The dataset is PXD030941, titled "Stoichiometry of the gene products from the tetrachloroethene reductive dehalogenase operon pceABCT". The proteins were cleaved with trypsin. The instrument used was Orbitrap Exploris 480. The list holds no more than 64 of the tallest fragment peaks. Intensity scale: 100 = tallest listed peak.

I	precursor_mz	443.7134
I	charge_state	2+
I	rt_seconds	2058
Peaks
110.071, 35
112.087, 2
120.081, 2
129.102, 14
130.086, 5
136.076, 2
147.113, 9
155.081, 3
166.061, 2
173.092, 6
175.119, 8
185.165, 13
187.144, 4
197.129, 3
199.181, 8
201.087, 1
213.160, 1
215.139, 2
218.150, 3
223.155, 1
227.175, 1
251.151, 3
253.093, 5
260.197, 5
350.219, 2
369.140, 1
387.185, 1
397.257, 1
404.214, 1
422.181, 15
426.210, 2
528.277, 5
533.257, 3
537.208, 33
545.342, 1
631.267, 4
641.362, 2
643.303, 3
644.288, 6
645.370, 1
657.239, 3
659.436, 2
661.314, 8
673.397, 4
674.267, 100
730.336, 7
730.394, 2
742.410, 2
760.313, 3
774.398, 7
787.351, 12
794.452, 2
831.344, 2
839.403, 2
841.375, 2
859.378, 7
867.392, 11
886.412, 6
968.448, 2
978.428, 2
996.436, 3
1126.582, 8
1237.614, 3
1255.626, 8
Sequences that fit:
#1 VIHDSC[Carbamidomethyl]R (confidence 98%)
Modifications: carbamidomethylation on C6 | Error: -0.5 ppm | Matched intensity: 54% | Cleavages seen: 5 of 6 | Measured neutral mass: 885.412 Da | Specificity: one end was not made by the enzyme | Order not fixed by the main ion series: S5-C6
Fragment ions: {"674.267": "y5", "110.071": "immonium H", "537.208": "y4", "422.181": "y3", "185.165": "a2", "787.351": "y6", "175.119": "y1", "253.093": "int. HD", "251.151": "int. IH", "657.239": "y5-NH3", "350.219": "b3", "112.087": "immonium R-NH3", "213.160": "b2", "223.155": "int. IH-CO"}